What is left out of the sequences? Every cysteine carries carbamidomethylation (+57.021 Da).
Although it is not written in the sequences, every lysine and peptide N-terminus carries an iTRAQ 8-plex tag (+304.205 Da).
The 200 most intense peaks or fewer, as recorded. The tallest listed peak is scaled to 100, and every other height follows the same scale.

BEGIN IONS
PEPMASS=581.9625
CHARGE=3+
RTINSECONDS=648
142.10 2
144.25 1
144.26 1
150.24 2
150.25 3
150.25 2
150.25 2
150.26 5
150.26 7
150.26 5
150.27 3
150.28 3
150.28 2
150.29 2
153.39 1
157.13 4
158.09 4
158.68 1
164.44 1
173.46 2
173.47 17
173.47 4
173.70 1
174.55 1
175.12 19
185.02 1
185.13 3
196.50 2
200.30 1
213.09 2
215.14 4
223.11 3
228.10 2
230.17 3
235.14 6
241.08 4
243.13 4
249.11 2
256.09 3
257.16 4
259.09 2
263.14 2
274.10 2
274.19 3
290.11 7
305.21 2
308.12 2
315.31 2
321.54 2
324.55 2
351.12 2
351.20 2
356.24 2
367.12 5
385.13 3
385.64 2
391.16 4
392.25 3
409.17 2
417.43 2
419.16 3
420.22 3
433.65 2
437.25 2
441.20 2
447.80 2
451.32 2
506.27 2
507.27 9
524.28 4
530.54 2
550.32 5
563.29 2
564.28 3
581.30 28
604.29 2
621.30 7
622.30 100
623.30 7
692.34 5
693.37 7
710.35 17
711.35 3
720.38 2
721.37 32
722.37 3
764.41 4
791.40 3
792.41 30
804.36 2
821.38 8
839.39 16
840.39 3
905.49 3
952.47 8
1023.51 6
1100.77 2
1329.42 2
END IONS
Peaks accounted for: 622.30 [b3+], 721.37 [b4+], 792.41 [b5+], 175.12 [y1+], 710.35 [y6+], 839.39 [y7+], 507.27 [b2+], 952.47 [y8+], 821.38 [y7-H2O+], 623.30 [b3+ 13C], 290.11 [int GSY-H2O], 693.37 [a4+], 235.14 [int YV-CO], 1023.51 [y9+], 692.34 [y6-H2O+], 158.09 [y1-NH3+], 257.16 [y2-NH3+], 215.14 [int LE-CO], 243.13 [int LE], 524.28 [y4+], 157.13 [int AL-CO], 241.08 [int EE-H2O], 764.41 [a5+], 722.37 [b4+ 13C], 564.28 [y5-NH3+], 185.13 [int AL], 840.39 [y7+ 13C], 274.19 [y2+], 711.35 [y6+ 13C], 256.09 [int EGS-H2O], 392.25 [b1+], 905.49 [b6+], 420.22 [y3-NH3+], 274.10 [int EGS], 437.25 [y3+], 604.29 [b3-H2O+], 506.27 [y4-H2O+], 308.12 [int GSY], 259.09 [int EE], 305.21 [tag ion], 563.29 [y5-H2O+], 263.14 [int YV]
Assignment: SDDVALEEGSYVR (99%)
Modified residues: only the fixed ones
Molecular formula: C67[13C]7H118N19[15N]O28
Precursor mass error: +1.6 ppm
Explained intensity: 67%
Neutral mass: 1742.866 Da

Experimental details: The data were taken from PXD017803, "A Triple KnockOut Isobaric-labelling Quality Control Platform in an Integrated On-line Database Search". Species of origin: Saccharomyces cerevisiae. Peptides were produced with trypsin as the protease. Peptide fragmentation: HCD.